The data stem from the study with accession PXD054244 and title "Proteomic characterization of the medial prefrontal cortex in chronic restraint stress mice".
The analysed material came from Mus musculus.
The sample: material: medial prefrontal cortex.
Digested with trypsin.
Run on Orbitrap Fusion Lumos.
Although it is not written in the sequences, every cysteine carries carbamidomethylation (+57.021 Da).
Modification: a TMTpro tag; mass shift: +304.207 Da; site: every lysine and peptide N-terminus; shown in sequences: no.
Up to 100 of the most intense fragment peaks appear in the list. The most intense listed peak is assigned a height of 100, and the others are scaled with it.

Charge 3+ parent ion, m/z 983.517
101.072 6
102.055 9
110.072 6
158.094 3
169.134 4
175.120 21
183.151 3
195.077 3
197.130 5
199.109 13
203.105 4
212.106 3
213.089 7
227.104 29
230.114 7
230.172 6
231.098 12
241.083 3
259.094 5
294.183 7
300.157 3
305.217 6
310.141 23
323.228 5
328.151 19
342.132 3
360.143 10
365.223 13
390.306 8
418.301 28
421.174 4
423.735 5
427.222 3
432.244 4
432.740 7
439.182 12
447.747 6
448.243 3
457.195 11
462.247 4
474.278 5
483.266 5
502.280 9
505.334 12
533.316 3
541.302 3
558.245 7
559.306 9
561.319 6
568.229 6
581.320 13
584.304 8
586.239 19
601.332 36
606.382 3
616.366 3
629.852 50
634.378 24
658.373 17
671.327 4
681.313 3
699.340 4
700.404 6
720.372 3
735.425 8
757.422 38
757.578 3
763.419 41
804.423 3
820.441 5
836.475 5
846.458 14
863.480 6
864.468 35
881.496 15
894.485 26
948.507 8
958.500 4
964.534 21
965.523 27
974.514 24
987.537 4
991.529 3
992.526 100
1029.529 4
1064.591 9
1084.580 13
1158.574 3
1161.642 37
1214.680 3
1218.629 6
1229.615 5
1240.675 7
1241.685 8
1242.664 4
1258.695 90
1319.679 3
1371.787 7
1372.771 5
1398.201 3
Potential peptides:
- ISEETQPETEELPPVAHGVPITDR	confident, 99%
PTMs: only the fixed ones | Monoisotopic mass: 2947.5099 Da | Matched intensity: 84% | Bond coverage: 18 of 23 | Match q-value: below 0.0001
Fragment annotation:
m/z 101.072: imm(Q)
m/z 102.055: imm(E)
m/z 110.072: imm(H)
m/z 158.094: y1-NH3
m/z 169.134: int. PV-CO
m/z 175.120: y1
m/z 197.130: int. PV
m/z 199.109: int. PE-CO
m/z 203.105: int. ET-CO
m/z 212.106: int. TQ-H2O
m/z 213.089: int. ET-H2O
m/z 227.104: int. PE
m/z 230.114: int. TQ
m/z 231.098: int. ET
m/z 241.083: int. EE-H2O
m/z 259.094: int. EE
m/z 294.183: int. PPV
m/z 305.217: intact tag
m/z 310.141: int. PET-H2O
m/z 328.151: int. PET
m/z 342.132: int. EET-H2O
m/z 360.143: int. EET
m/z 365.223: int. PPVA
m/z 390.306: a1
m/z 418.301: b1
m/z 427.222: int. PITD
m/z 447.747: y8++
m/z 457.195: int. PETE
m/z 462.247: int. PVAHG
m/z 483.266: y9++
m/z 502.280: int. PPVAH
m/z 505.334: b2
m/z 559.306: int. PPVAHG
m/z 561.319: int. PVAHGV
m/z 581.320: y11++
m/z 584.304: y5-NH3
m/z 586.239: int. PETEE
m/z 601.332: y5
m/z 606.382: a3
m/z 616.366: b3-H2O
m/z 629.852: y12++
m/z 634.378: b3
m/z 700.404: y6
m/z 735.425: a4
m/z 757.422: y7
m/z 763.419: b4
m/z 836.475: a5
m/z 846.458: b5-H2O
m/z 864.468: b5
m/z 894.485: y8
m/z 948.507: y9-NH3
m/z 964.534: a6
m/z 965.523: y9
m/z 974.514: b6-H2O
m/z 992.526: b6
m/z 1064.591: y10
m/z 1161.642: y11
m/z 1218.629: b8
m/z 1240.675: y12-H2O
m/z 1241.685: y12-NH3
m/z 1258.695: y12
m/z 1319.679: b9
m/z 1371.787: y13